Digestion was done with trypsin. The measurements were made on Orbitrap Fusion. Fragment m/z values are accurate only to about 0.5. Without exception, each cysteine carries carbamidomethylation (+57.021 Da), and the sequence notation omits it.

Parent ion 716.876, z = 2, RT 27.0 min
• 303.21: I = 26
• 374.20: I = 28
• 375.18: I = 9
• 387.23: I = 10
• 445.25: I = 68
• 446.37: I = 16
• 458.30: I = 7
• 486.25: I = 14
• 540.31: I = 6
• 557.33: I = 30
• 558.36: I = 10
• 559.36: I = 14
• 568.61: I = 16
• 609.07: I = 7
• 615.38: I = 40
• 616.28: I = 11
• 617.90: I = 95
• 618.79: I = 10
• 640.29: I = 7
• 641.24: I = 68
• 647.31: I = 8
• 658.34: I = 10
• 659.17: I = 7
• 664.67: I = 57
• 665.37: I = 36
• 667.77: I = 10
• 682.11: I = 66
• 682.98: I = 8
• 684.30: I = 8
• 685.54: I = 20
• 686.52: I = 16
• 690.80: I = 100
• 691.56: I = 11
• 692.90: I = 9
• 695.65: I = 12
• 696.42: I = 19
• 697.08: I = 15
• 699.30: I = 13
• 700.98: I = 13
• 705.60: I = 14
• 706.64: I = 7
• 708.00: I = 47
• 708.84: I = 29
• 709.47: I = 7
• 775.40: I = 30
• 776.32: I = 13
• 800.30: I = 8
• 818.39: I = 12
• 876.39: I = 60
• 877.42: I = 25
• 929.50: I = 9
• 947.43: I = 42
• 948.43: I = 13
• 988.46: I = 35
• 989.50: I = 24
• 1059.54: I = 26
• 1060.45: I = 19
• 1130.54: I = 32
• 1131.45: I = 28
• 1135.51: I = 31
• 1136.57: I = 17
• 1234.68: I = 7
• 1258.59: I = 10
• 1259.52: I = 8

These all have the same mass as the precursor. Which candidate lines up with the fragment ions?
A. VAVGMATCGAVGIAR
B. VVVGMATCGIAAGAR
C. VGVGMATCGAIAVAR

The answer is B.

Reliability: very high
Identified fragments:
303.21 y3
374.20 y4
375.18 y4 isotope
445.25 y5
446.37 y5 isotope
458.30 a5
486.25 b5
557.33 b6
558.36 y6
615.38 y7
616.28 y7 isotope
617.90 y13++
640.29 b7-H2O
658.34 b7
708.00 prec-H2O++
775.40 y8
776.32 y8 isotope
800.30 b8-H2O
818.39 b8
876.39 y9
877.42 y9 isotope
929.50 y10-H2O
947.43 y10
948.43 y10 isotope
988.46 b10
989.50 b10 isotope
1059.54 b11
1130.54 b12
1131.45 b12 isotope
1135.51 y12
1136.57 y12 isotope
1234.68 y13
1258.59 b14
1259.52 b14 isotope